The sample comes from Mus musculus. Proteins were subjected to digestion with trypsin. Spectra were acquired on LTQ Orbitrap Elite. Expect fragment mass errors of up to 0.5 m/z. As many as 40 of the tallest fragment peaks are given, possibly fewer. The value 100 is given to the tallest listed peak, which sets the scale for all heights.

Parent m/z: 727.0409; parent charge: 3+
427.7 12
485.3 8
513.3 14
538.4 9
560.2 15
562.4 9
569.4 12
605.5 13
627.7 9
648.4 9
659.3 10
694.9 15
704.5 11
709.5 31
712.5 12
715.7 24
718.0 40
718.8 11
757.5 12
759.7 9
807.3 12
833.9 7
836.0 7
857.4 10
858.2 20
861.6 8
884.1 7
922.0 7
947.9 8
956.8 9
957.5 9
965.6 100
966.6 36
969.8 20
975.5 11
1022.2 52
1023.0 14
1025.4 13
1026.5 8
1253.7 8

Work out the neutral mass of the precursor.
(m/z − 1.00728) × 3 = 2178.101 Da.

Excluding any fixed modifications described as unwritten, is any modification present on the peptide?
Modified: yes (a heavy SILAC label on K1, a heavy SILAC label on K15 and a heavy SILAC label on R19).

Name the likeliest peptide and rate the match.
K(+8)LSETVEETEGNSFK(+8)LEGR(+10)
Certainty: 99%

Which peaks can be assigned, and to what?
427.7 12 y7²⁺
485.3 8 ?
513.3 14 y9²⁺ or b9²⁺
538.4 9 y14³⁺
560.2 15 ?
562.4 9 ?
569.4 12 ?
605.5 13 ?
627.7 9 ?
648.4 9 b6-H2O
659.3 10 ?
694.9 15 ?
704.5 11 ?
709.5 31 ?
712.5 12 ?
715.7 24 ?
718.0 40 ?
718.8 11 ?
757.5 12 y13²⁺
759.7 9 ?
807.3 12 y14²⁺
833.9 7 ?
836.0 7 ?
857.4 10 y15²⁺
858.2 20 ?
861.6 8 ?
884.1 7 ?
922.0 7 y16²⁺
947.9 8 ?
956.8 9 ?
957.5 9 ?
965.6 100 y17²⁺
966.6 36 ?
969.8 20 b17²⁺
975.5 11 ?
1022.2 52 y18²⁺
1023.0 14 ?
1025.4 13 y9 or b9
1026.5 8 ?
1253.7 8 ?

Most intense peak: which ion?
That peak, m/z 965.6, is y17²⁺: the last 17 residues (SETVEETEGNSFKLEGR), charge 2+.

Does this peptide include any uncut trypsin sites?
It has none.

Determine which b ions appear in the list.
b17.